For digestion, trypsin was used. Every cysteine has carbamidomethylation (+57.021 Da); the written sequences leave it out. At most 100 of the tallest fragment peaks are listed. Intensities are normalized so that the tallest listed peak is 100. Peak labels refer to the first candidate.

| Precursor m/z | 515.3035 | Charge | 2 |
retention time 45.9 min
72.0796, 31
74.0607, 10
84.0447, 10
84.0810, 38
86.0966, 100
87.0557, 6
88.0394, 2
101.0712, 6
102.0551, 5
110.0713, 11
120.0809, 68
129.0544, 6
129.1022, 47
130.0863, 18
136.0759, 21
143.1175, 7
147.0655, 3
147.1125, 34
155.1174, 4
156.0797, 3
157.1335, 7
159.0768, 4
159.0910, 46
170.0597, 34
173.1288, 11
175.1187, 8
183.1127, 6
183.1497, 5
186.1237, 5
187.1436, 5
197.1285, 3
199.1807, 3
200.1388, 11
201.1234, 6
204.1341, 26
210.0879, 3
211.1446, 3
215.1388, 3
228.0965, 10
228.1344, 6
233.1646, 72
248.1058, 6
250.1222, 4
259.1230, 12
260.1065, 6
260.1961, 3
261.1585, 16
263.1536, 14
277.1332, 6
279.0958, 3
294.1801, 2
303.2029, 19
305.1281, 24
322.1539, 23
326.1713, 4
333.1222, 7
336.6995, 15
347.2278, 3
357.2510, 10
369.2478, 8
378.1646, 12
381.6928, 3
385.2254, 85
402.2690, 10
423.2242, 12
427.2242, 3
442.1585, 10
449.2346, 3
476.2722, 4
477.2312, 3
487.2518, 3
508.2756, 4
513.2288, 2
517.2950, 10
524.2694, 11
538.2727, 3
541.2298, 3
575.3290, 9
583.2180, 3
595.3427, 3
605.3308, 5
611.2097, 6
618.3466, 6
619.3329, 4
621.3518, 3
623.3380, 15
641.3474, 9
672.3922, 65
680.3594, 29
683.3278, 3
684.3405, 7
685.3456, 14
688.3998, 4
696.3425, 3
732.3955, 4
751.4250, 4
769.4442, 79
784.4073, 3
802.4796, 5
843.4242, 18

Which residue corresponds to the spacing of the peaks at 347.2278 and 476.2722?
For a gap of 129.0444, the match is glutamate (E), with residue mass 129.0426.

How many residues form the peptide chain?
9 residues in total.

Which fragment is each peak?
mz,ion
72.0796,imm V
74.0607,imm T
84.0447,imm E-H2O
84.0810,imm K-NH3
86.0966,imm L/I
102.0551,imm E
120.0809,imm F
129.1022,y1-H2O
130.0863,y1-NH3
147.1125,y1
173.1288,internal TV-CO
183.1127,internal TV-H2O
197.1285,internal PV
201.1234,internal TV
233.1646,a2
261.1585,b2
294.1801,internal PPV
326.1713,internal PVE
336.6995,y6^2
347.2278,y3
385.2254,y7^2
423.2242,internal PPVE
476.2722,y4
524.2694,internal PPVET
623.3380,internal PPVETV
672.3922,y6
769.4442,y7

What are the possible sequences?
LFPPVETVK 0.99
Likely also present: WYYDVVGK (2+), giving y2 204.1341, y3 303.2029, y4 402.2690, y5 517.2950, y6 680.3594, y7 843.4242